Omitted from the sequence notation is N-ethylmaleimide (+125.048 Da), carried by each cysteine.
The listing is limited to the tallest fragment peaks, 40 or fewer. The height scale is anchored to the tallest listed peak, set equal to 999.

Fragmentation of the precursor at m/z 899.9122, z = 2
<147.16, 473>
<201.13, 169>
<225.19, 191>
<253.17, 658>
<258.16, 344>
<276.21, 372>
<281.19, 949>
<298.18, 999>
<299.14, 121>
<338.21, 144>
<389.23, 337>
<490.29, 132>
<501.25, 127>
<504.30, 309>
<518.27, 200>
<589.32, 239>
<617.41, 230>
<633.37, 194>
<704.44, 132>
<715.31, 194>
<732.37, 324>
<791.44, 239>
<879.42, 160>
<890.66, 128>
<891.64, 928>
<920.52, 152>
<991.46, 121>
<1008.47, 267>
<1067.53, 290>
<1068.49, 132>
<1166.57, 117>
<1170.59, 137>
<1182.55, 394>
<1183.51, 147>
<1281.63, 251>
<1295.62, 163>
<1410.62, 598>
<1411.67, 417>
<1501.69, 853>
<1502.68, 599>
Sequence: unassigned
Precursor neutral mass: 1797.810 Da

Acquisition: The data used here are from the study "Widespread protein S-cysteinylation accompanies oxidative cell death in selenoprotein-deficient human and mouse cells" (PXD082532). The study's record names Homo sapiens and Mus musculus. The digestion used trypsin. Instrument used: Orbitrap Fusion Lumos. Fragmentation used: HCD. Fragment m/z values are accurate only to about 0.5.